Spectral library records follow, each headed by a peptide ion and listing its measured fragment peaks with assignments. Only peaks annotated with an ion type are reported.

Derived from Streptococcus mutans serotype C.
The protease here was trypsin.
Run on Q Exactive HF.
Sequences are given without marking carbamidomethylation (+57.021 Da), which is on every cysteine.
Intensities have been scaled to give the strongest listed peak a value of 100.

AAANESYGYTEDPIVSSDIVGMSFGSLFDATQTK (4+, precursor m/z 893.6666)
add_peak(248.159, 21) <y2>
add_peak(290.098, 18) <int(SSD)>
add_peak(310.212, 6) <int(PIV)>
add_peak(315.128, 5) <int(ANE)>
add_peak(346.121, 20) <int(TED)>
add_peak(358.209, 10) <y3-H2O>
add_peak(359.194, 6) <y3-NH3>
add_peak(376.218, 14) <y3>
add_peak(389.165, 16) <int(VSSD)>
add_peak(403.180, 15) <int(SSDI)>
add_peak(440.184, 9) <b5-NH3>
add_peak(457.206, 13) <b5>
add_peak(477.264, 30) <y4>
add_peak(527.206, 5) <b6-NH3>
add_peak(544.235, 5) <b6>
add_peak(548.302, 44) <y5>
add_peak(599.304, 20) <int(PIVSSD)>
add_peak(645.316, 6) <y6-H2O>
add_peak(663.331, 55) <y6>
add_peak(689.288, 6) <b7-H2O>
add_peak(690.278, 19) <b7-NH3>
add_peak(707.297, 14) <b7>
add_peak(747.296, 6) <b8-NH3>
add_peak(764.315, 13) <b8>
add_peak(792.380, 5) <y7-H2O>
add_peak(810.398, 100) <y7>
add_peak(910.359, 16) <b9-NH3>
add_peak(923.484, 30) <y8>
add_peak(927.382, 20) <b9>
add_peak(1010.517, 27) <y9>
add_peak(1049.522, 6) <y10-H2O>
add_peak(1050.509, 6) <y10-NH3>
add_peak(1067.533, 82) <y10>
add_peak(1093.536, 5) <y21-NH3++>
add_peak(1214.610, 34) <y11>
add_peak(1254.475, 5) <b12-H2O>
add_peak(1255.477, 6) <b12-NH3>
add_peak(1272.501, 54) <b12>
add_peak(1284.620, 6) <y12-NH3>
add_peak(1301.634, 45) <y12>
add_peak(1471.674, 6) <y14-H2O>
add_peak(1482.644, 18) <b14>
add_peak(1489.707, 42) <y14>
add_peak(1588.745, 12) <y15>
Match confidence: 0.99